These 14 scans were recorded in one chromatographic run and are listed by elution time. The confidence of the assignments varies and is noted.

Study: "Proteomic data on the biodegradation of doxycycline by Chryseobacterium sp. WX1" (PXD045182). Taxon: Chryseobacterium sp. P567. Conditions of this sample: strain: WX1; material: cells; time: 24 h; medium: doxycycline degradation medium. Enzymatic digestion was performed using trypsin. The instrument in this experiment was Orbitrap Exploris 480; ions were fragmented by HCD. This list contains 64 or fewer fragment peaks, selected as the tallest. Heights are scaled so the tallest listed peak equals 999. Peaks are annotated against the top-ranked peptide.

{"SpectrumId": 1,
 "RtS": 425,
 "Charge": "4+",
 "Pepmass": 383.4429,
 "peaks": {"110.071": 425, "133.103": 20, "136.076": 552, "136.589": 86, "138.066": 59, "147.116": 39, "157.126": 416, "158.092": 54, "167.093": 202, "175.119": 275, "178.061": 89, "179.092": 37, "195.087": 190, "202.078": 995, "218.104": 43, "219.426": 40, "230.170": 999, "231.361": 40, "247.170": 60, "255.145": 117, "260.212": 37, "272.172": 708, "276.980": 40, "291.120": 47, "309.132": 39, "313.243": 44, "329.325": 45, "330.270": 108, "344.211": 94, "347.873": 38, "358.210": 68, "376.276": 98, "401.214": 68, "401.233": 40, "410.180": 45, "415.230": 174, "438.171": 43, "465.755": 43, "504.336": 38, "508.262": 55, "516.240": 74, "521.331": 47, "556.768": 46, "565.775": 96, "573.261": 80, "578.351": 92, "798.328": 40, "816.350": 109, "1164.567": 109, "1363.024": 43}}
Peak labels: 175.12 [y1 +R]; 272.17 [y2 +P]; 136.59 [y2^2]; 401.21 [y3 +E]; 516.24 [y4 +D]; 573.26 [y5 +G]; 816.35 [y7 +NE]; 521.33 [b2 +K(+229.16)Y]; 578.35 [b3 +G]; 358.21 [b4^2 +H]; 415.23 [b5^2 +N]; 508.26 [b7^2 +EG]; 565.78 [b8^2 +D]; 158.09 [y1-17]; 255.15 [y2-17]; 556.77 [b8-18^2]; 330.27 [a1]; 167.09 [int(GH-28)]; 195.09 [int(GH)]; 309.13 [int(GHN)]; 438.17 [int(GHNE)]; 110.07 [immonium H]; 136.08 [immonium Y]; 230.17 [whole tag]
Peptide matches:
1) K(+229.16)YGHNEGDEPR | fairly confident
2) (+229.16)-KYGHNEGDEPR | doubtful
Modified residues: a TMT 6/10/11-plex tag on K1
Elemental formula: C62[13C]4H100N19[15N]O22
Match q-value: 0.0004

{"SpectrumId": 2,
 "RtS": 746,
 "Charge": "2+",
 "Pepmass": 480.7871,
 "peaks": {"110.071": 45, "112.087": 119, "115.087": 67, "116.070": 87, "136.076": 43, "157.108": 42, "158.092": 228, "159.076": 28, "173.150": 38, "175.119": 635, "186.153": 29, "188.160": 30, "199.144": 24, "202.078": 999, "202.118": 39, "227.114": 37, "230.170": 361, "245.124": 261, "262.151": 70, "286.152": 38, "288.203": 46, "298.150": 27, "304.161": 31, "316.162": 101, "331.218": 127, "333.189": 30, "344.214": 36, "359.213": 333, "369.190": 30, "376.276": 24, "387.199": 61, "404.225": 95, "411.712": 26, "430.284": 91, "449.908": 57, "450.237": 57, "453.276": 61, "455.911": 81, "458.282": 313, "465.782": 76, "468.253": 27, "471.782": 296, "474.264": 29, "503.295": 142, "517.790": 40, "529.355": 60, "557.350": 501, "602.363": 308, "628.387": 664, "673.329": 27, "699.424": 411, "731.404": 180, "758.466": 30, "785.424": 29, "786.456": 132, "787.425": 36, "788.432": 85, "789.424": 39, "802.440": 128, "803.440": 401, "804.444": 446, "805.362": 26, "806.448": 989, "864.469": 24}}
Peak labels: 175.12 [y1 +R]; 262.15 [y2 +S]; 333.19 [y3 +A]; 404.23 [y4 +A]; 503.30 [y5 +V]; 602.36 [y6 +V]; 359.21 [b1 +(+229.16)-E]; 458.28 [b2 +V]; 557.35 [b3 +V]; 628.39 [b4 +A]; 699.42 [b5 +A]; 786.46 [b6 +S]; 157.11 [y1-18]; 158.09 [y1-17]; 245.12 [y2-17]; 316.16 [y3-17]; 387.20 [y4-17]; 331.22 [a1]; 430.28 [a2]; 529.36 [a3]; 758.47 [a6]; 471.78 [prec-18^2]; 159.08 [int(AS)]; 199.14 [int(VV)]; 112.09 [immonium R-17]; 230.17 [whole tag]
Peptide matches:
1) (+229.16)-EVVAASR | confident
Modified residues: a TMT 6/10/11-plex tag on the N-terminus
Elemental formula: C38[13C]4H74N11[15N]O13
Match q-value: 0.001
Cleavage: one end was not made by the enzyme

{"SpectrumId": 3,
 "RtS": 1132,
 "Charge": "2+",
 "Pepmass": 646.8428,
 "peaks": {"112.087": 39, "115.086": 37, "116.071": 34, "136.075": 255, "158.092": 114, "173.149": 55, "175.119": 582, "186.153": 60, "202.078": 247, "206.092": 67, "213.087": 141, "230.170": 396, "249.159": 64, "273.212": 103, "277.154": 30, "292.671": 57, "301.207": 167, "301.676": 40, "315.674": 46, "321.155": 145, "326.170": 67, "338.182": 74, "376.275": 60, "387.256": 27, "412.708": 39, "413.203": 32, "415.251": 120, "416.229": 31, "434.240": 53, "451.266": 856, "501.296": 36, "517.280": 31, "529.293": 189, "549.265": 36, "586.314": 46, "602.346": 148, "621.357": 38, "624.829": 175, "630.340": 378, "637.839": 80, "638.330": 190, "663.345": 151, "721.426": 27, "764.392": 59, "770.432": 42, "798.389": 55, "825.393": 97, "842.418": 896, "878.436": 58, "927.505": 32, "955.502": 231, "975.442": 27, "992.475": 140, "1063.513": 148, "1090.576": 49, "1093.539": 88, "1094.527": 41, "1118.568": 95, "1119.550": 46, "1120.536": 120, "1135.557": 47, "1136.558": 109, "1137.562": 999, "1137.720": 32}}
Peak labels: 175.12 [y1 +R]; 338.18 [y2 +Y]; 451.27 [y3 +L]; 663.35 [y5 +PD]; 764.39 [y6 +T]; 878.44 [y7 +N]; 992.48 [y8 +N]; 301.21 [b1 +(+229.16)-A]; 415.25 [b2 +N]; 529.29 [b3 +N]; 630.34 [b4 +T]; 842.42 [b6 +PD]; 955.50 [b7 +L]; 1118.57 [b8 +Y]; 158.09 [y1-17]; 321.16 [y2-17]; 434.24 [y3-17]; 549.27 [y4-17]; 825.39 [b6-17]; 273.21 [a1]; 387.26 [a2]; 501.30 [a3]; 602.35 [a4]; 927.51 [a7]; 1090.58 [a8]; 637.84 [prec-18^2]; 638.33 [prec-17^2]; 213.09 [int(PD)]; 249.16 [int(LY-28)]; 277.15 [int(LY)]; 326.17 [int(PDL)]; 112.09 [immonium R-17]; 136.08 [immonium Y]; 230.17 [whole tag]
Peptide matches:
1) (+229.16)-ANNTPDLYR | confident
Modified residues: a TMT 6/10/11-plex tag on the N-terminus
Elemental formula: C53[13C]4H90N15[15N]O18
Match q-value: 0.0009
Cleavage: one end was not made by the enzyme

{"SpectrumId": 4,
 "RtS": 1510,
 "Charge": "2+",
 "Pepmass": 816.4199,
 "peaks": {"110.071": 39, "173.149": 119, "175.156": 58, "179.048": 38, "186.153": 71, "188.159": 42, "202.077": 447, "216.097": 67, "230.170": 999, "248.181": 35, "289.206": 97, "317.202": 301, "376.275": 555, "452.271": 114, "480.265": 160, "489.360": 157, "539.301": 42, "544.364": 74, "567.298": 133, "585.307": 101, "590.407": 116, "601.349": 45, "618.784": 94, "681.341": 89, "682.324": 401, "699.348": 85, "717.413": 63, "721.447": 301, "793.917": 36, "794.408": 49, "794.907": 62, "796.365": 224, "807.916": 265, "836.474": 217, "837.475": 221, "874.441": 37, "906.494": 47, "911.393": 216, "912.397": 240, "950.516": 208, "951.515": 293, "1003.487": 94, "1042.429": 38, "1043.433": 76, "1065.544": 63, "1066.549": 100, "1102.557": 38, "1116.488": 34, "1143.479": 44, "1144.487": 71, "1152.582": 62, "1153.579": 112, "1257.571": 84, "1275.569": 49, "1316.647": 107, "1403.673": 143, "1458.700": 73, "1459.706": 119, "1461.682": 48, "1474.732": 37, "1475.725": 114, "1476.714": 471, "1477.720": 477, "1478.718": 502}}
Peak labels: 376.28 [y1 +K(+229.16)]; 489.36 [y2 +L]; 590.41 [y3 +T]; 721.45 [y4 +M]; 836.47 [y5 +D]; 950.52 [y6 +N]; 1065.54 [y7 +N(+0.98)]; 1152.58 [y8 +S]; 317.20 [b1 +(+229.16)-S]; 480.27 [b2 +Y]; 567.30 [b3 +S]; 682.32 [b4 +N(+0.98)]; 796.37 [b5 +N]; 911.39 [b6 +D]; 1042.43 [b7 +M]; 1143.48 [b8 +T]; 289.21 [a1]; 452.27 [a2]; 539.30 [a3]; 230.17 [whole tag]; 837.48 [y5 isotope]; 912.40 [b6 isotope]
Peptide matches:
1) (+229.16)-SYSN(+0.98)NDMTLK(+229.16) | fairly confident
2) (+229.16)-SYSNN(+0.98)DMTLK(+229.16) | doubtful
Modified residues: a TMT 6/10/11-plex tag on the N-terminus, deamidation on N4 and a TMT 6/10/11-plex tag on K10
Elemental formula: C64[13C]8H116N14[15N]2O24S
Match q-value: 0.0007

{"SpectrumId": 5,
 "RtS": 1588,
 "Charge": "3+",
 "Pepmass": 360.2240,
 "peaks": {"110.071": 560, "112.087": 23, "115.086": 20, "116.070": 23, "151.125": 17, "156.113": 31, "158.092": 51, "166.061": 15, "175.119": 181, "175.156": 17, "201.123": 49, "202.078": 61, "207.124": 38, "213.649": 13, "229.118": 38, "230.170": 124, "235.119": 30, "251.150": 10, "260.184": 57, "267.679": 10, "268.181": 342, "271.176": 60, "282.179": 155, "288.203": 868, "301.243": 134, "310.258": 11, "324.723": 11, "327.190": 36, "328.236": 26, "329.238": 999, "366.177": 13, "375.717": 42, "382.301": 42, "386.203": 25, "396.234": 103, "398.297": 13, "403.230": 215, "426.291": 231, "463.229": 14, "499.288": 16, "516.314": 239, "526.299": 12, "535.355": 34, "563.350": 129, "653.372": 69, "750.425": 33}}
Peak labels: 175.12 [y1 +R]; 288.20 [y2 +L]; 403.23 [y3 +D]; 516.31 [y4 +L]; 653.37 [y5 +H]; 327.19 [y5^2]; 750.43 [y6 +P]; 375.72 [y6^2]; 329.24 [b1 +(+229.16)-V]; 426.29 [b2 +P]; 563.35 [b3 +H]; 282.18 [b3^2]; 396.23 [b5^2 +LD]; 158.09 [y1-17]; 271.18 [y2-17]; 386.20 [y3-17]; 499.29 [y4-17]; 301.24 [a1]; 398.30 [a2]; 535.36 [a3]; 201.12 [int(LD-28)]; 207.12 [int(PH-28)]; 229.12 [int(LD)]; 235.12 [int(PH)]; 251.15 [int(HL)]; 366.18 [int(HLD)]; 463.23 [int(PHLD)]; 110.07 [immonium H]; 112.09 [immonium R-17]; 230.17 [whole tag]
Peptide matches:
1) (+229.16)-VPHLDLR | confident
Modified residues: a TMT 6/10/11-plex tag on the N-terminus
Elemental formula: C46[13C]4H84N13[15N]O12
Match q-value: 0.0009
Cleavage: one end was not made by the enzyme

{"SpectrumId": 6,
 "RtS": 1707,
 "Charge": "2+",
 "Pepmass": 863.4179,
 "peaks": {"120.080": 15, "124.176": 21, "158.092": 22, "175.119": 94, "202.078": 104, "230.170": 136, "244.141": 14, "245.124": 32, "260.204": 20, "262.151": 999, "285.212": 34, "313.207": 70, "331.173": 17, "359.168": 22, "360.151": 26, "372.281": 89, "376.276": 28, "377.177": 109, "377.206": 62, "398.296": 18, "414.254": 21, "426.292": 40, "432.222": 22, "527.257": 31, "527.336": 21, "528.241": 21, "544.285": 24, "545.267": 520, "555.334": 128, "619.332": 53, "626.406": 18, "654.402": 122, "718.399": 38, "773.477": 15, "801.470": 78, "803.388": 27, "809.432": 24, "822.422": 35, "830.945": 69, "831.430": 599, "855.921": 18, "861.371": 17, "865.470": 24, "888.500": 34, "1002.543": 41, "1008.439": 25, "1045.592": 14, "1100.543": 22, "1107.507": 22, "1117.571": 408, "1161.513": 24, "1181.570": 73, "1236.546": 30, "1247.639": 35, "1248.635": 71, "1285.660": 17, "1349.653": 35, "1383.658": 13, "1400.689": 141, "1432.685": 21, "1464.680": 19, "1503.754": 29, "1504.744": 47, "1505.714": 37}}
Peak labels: 175.12 [y1 +R]; 262.15 [y2 +S]; 377.18 [y3 +N(+0.98)]; 545.27 [y5 +PA]; 861.37 [y8 +SND]; 1008.44 [y9 +F]; 1107.51 [y10 +V]; 1236.55 [y11 +E]; 377.21 [b1 +(+229.16)-M(+15.99)]; 619.33 [b3 +IE]; 718.40 [b4 +V]; 865.47 [b5 +F]; 1181.57 [b8 +SND]; 1349.65 [b10 +PA]; 1464.68 [b11 +N(+0.98)]; 158.09 [y1-17]; 244.14 [y2-18]; 245.12 [y2-17]; 359.17 [y3-18]; 360.15 [y3-17]; 527.26 [y5-18]; 528.24 [y5-17]; 426.29 [b2-64]; 555.33 [b3-64]; 654.40 [b4-64]; 801.47 [b5-64]; 888.50 [b6-64]; 1002.54 [b7-64]; 1117.57 [b8-64]; 1285.66 [b10-64]; 1400.69 [b11-64]; 120.08 [immonium F]; 230.17 [whole tag]
Peptide matches:
1) (+229.16)-M(+15.99)IEVFSNDPAN(+0.98)SR | confident
Modified residues: a TMT 6/10/11-plex tag on the N-terminus, oxidation on M1 and deamidation on N11
Elemental formula: C70[13C]4H117N18[15N]O26S
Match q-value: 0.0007

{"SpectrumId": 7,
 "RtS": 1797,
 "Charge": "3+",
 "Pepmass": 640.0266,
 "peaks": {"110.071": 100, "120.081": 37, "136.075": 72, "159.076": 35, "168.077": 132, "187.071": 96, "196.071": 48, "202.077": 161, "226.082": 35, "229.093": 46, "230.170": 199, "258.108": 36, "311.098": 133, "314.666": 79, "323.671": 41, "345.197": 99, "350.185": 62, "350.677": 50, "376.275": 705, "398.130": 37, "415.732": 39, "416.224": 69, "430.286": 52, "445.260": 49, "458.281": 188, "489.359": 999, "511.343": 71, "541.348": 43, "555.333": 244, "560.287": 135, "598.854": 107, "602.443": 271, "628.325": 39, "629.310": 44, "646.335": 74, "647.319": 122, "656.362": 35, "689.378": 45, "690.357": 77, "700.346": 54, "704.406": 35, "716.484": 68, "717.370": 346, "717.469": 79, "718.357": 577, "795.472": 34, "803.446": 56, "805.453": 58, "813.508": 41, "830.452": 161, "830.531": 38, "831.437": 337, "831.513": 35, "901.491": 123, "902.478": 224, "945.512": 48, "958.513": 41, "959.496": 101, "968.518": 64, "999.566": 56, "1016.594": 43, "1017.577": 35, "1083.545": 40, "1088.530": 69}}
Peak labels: 376.28 [y1 +K(+229.16)]; 489.36 [y2 +L]; 602.44 [y3 +L]; 716.48 [y4 +N]; 830.53 [y5 +N]; 1016.59 [y7 +GE]; 445.26 [b2 +(+229.16)-SQ]; 560.29 [b3 +N(+0.98)]; 647.32 [b4 +S]; 718.36 [b5 +A]; 831.44 [b6 +L]; 902.48 [b7 +A]; 959.50 [b8 +G]; 813.51 [y5-17]; 999.57 [y7-17]; 629.31 [b4-18]; 700.35 [b5-18]; 690.36 [a5]; 803.45 [a6]; 159.08 [int(SA)]; 187.07 [int(GE)]; 229.09 [int(NN)]; 258.11 [int(AGE)]; 230.17 [whole tag]
Peptide matches:
1) (+229.16)-SQN(+0.98)SALAGENNLLK(+229.16) | confident
Modified residues: a TMT 6/10/11-plex tag on the N-terminus, deamidation on N3 and a TMT 6/10/11-plex tag on K14
Elemental formula: C76[13C]8H142N20[15N]2O28
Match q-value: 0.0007

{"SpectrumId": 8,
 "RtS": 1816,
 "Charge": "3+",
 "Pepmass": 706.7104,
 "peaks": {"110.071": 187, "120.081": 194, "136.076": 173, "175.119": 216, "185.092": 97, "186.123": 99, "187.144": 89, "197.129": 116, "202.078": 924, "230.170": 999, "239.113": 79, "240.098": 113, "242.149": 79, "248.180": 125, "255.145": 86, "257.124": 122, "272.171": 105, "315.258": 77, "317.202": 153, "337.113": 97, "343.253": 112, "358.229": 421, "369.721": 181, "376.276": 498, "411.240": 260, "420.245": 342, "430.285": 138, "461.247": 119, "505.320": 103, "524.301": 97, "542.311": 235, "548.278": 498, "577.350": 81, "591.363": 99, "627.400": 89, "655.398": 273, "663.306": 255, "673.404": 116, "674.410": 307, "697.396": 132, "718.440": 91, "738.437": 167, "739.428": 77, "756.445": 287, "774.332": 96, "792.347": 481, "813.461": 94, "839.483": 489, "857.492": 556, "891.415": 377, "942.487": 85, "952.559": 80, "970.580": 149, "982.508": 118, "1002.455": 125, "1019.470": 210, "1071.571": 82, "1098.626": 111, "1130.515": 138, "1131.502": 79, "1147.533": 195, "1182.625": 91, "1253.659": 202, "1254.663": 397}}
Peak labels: 175.12 [y1 +R]; 461.25 [y4 +GTQ]; 548.28 [y5 +S]; 663.31 [y6 +D]; 792.35 [y7 +E]; 891.42 [y8 +V]; 1019.47 [y9 +Q]; 1147.53 [y10 +Q]; 358.23 [b1 +(+229.16)-Q]; 542.31 [b3 +PS]; 655.40 [b4 +L]; 756.45 [b5 +T]; 857.49 [b6 +T]; 970.58 [b7 +I]; 1098.63 [b8 +Q]; 774.33 [y7-18]; 1002.46 [y9-17]; 1130.52 [y10-17]; 524.30 [b3-18]; 738.44 [b5-18]; 839.48 [b6-18]; 952.56 [b7-18]; 627.40 [a4]; 185.09 [int(PS)]; 242.15 [int(IQ)]; 257.12 [int(QQ)]; 230.17 [whole tag]
Peptide matches:
1) (+229.16)-QPSLTTIQQVEDSGTQR with an M+1 precursor | confident
Modified residues: a TMT 6/10/11-plex tag on the N-terminus
Elemental formula: C85[13C]4H150N25[15N]O33
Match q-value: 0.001

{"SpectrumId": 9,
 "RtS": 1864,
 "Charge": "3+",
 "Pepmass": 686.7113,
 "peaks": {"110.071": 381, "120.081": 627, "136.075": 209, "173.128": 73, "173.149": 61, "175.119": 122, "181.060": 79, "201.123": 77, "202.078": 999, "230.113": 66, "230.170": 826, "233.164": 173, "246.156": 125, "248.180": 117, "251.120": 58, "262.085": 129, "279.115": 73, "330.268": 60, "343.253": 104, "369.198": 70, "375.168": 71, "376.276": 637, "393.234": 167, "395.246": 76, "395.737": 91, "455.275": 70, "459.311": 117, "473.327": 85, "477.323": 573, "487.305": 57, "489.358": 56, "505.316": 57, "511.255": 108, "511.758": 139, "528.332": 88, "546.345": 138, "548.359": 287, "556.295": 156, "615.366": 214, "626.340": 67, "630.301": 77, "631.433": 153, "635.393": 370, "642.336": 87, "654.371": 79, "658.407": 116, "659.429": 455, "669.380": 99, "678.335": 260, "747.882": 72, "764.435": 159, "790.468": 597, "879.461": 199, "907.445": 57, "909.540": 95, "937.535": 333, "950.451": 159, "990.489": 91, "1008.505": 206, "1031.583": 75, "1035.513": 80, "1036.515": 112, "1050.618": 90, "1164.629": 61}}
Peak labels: 376.28 [y1 +K(+229.16)]; 477.32 [y2 +T]; 548.36 [y3 +A]; 635.39 [y4 +S]; 764.44 [y5 +E]; 879.46 [y6 +D]; 1008.51 [y7 +E]; 459.31 [b2 +K(+229.16)T]; 546.35 [b3 +S]; 659.43 [b4 +I]; 790.47 [b5 +M]; 395.74 [b5^2]; 937.54 [b6 +F]; 1050.62 [b7 +I]; 990.49 [y7-18]; 747.88 [y11-18^2]; 528.33 [b3-18]; 330.27 [a1]; 631.43 [a4]; 909.54 [a6]; 173.13 [int(SI-28)]; 201.12 [int(SI)]; 251.12 [int(MF-28)]; 279.12 [int(MF)]; 120.08 [immonium F]; 230.17 [whole tag]
Peptide matches:
1) K(+229.16)TSIMFIEDESATK(+229.16) | confident
Modified residues: a TMT 6/10/11-plex tag on K1 and a TMT 6/10/11-plex tag on K14
Elemental formula: C85[13C]8H154N18[15N]2O29S
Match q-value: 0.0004

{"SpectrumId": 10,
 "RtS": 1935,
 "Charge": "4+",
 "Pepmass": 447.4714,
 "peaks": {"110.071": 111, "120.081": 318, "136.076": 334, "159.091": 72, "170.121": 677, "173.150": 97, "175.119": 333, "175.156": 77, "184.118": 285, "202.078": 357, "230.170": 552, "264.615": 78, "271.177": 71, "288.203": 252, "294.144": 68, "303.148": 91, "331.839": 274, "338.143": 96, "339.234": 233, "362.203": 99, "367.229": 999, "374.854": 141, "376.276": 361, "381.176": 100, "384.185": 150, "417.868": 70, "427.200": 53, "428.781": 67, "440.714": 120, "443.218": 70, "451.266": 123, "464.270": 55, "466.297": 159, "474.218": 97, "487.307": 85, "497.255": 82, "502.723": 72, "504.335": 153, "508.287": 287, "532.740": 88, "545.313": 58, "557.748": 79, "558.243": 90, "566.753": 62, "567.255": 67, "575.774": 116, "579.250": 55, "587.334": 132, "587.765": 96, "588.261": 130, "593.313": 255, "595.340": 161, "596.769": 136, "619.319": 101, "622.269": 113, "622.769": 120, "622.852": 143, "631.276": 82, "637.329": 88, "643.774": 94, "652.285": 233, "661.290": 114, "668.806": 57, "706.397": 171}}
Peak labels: 175.12 [y1 +R]; 288.20 [y2 +L]; 451.27 [y3 +Y]; 508.29 [y4 +G]; 637.33 [y5 +E]; 532.74 [y8^2 +FLE(+37.95)]; 596.77 [y9^2 +Q]; 661.29 [y10^2 +E]; 367.23 [b1 +(+229.16)-H]; 184.12 [b1^2]; 466.30 [b2 +V]; 595.34 [b3 +E]; 362.20 [b4^2 +Q]; 575.77 [b7^2 +FLE(+37.95)]; 668.81 [b9^2 +EG]; 271.18 [y2-17]; 619.32 [y5-18]; 587.77 [y9-18^2]; 588.26 [y9-17^2]; 652.29 [y10-18^2]; 567.26 [b7-17^2]; 339.23 [a1]; 443.22 [prec-17^4]; 110.07 [immonium H]; 120.08 [immonium F]; 136.08 [immonium Y]; 230.17 [whole tag]
Peptide matches:
1) (+229.16)-HVEQFLEEGYLR + a calcium ion in place of two protons (+37.947 Da) (site open) | tentative
2) (+229.16)-HVEQFIEEGYLR plus a calcium ion in place of two protons (+37.947 Da), site not determined | tentative

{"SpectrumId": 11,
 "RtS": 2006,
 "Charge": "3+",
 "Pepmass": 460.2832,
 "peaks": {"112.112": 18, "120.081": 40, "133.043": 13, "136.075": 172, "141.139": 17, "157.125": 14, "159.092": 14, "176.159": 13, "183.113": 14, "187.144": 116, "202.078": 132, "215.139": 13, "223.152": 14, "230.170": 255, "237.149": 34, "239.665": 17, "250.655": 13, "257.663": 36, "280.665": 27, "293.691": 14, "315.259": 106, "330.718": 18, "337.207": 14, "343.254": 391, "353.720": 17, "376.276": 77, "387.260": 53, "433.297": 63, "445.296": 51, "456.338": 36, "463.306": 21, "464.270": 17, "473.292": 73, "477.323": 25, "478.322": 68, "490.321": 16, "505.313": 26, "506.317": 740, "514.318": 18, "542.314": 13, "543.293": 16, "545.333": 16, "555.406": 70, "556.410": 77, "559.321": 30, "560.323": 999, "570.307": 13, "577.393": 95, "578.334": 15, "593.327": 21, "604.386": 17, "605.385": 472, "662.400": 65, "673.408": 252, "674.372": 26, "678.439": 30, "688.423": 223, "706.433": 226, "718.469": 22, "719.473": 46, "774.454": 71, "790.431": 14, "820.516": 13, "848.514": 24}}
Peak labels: no ion series assigned
Peptide matches: no confident match

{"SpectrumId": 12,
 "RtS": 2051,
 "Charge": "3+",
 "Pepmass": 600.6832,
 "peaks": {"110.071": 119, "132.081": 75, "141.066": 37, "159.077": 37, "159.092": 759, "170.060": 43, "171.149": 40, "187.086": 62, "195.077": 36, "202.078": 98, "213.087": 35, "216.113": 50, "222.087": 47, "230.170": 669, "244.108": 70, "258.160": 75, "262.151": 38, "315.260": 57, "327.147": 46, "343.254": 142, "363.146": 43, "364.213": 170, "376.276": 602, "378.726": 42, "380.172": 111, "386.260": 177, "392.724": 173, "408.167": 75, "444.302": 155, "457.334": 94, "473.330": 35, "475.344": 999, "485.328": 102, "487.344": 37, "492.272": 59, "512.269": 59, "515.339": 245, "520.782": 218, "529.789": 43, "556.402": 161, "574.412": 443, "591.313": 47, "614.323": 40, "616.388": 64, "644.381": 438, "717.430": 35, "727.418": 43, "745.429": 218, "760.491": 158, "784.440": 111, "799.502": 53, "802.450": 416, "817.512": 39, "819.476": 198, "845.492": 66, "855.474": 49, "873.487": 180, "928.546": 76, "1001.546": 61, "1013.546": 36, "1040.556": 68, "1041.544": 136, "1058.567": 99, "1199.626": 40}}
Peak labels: no ion series assigned
Peptide matches: none found

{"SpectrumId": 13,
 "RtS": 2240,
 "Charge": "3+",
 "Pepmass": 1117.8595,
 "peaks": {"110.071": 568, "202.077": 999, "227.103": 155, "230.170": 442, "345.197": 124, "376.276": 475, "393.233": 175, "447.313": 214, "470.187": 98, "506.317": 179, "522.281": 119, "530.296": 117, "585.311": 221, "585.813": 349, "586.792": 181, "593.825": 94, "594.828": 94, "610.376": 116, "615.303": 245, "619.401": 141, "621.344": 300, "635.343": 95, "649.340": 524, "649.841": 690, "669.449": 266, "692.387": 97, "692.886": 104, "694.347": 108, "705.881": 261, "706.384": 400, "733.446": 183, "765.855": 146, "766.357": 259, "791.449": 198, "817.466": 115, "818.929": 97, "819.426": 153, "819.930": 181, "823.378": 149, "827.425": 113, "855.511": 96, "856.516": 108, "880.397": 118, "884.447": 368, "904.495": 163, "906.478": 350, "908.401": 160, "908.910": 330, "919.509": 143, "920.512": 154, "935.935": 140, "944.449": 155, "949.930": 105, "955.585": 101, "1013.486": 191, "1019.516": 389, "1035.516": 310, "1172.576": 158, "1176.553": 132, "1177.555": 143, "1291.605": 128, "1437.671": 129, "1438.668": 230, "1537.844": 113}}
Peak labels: 376.28 [y1 +K(+229.16)]; 447.31 [y2 +A]; 610.38 [y3 +Y]; 827.43 [y5 +GC(+57.02)]; 884.45 [y6 +G]; 1013.49 [y7 +E]; 1176.55 [y8 +Y]; 1437.67 [y10 +FN]; 393.23 [b1 +(+229.16)-Y]; 506.32 [b2 +L]; 619.40 [b3 +I]; 791.45 [b5 +GD]; 906.48 [b6 +D]; 1035.52 [b7 +E]; 1172.58 [b8 +H]; 586.79 [b8^2]; 615.30 [b9^2 +G]; 765.86 [b11^2 +WD]; 908.40 [b14^2 +NNG]; 110.07 [immonium H]; 230.17 [whole tag]; 766.36 [b11^2 isotope]; 908.91 [b14^2 isotope]; 1177.56 [y8 isotope]
Peptide matches:
1) (+229.16)-YLIGDDEHGWDNNGVFNYEGGC(+57.02)YAK(+229.16) | fairly confident
Modified residues: a TMT 6/10/11-plex tag on the N-terminus, carbamidomethylation on C22 and a TMT 6/10/11-plex tag on K25
Elemental formula: C144[13C]8H213N35[15N]2O47S
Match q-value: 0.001

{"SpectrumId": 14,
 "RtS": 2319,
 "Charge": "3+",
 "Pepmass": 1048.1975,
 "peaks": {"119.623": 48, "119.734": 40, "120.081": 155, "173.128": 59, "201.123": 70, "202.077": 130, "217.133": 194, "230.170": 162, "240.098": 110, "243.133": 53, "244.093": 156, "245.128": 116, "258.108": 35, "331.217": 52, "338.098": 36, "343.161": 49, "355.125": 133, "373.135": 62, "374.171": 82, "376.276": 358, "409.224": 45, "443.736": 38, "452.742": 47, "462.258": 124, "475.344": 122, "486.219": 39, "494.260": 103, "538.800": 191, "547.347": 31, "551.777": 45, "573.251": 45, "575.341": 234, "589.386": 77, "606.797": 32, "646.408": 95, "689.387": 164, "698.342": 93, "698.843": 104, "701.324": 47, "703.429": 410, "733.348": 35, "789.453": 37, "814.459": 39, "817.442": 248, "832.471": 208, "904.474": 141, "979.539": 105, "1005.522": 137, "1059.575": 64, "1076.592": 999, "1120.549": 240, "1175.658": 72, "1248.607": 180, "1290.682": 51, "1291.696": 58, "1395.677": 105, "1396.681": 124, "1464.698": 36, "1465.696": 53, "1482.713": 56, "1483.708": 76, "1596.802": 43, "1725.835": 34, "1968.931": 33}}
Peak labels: 376.28 [y1 +K(+229.16)]; 475.34 [y2 +V]; 589.39 [y3 +N]; 646.41 [y4 +G]; 703.43 [y5 +G]; 832.47 [y6 +E]; 979.54 [y7 +F]; 1076.59 [y8 +P]; 538.80 [y8^2]; 1175.66 [y9 +V]; 1290.68 [y10 +D]; 331.22 [b1 +(+229.16)-T]; 462.26 [b2 +M]; 575.34 [b3 +I]; 689.39 [b4 +N]; 817.44 [b5 +Q]; 904.47 [b6 +S]; 1005.52 [b7 +T]; 1120.55 [b8 +D]; 1248.61 [b9 +Q]; 1395.68 [b10 +F]; 1482.71 [b11 +S]; 814.46 [y6-18]; 1059.58 [y8-17]; 1464.70 [b11-18]; 547.35 [a3]; 789.45 [a5]; 173.13 [int(SL-28)]; 201.12 [int(SL)]; 217.13 [int(PF-28)]; 240.10 [int(EQ-18)]; 243.13 [int(LE)]; 244.09 [int(DQ)]; 245.13 [int(PF)]; 258.11 [int(EQ)]; 343.16 [int(QDV)]; 355.13 [int(EQD-18)]; 373.14 [int(EQD)]; 374.17 [int(PFE)]; 486.22 [int(LEQD)]; 120.08 [immonium F]; 230.17 [whole tag]; 1291.70 [y10 isotope]; 1396.68 [b10 isotope]; 1465.70 [b11-18 isotope]; 1483.71 [b11 isotope]
Peptide matches:
1) (+229.16)-TMINQSTDQFSLEQDVPFEGGNVK(+229.16) | confident
Modified residues: a TMT 6/10/11-plex tag on the N-terminus and a TMT 6/10/11-plex tag on K24
Elemental formula: C131[13C]8H218N32[15N]2O46S
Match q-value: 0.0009
Cleavage: one end was not made by the enzyme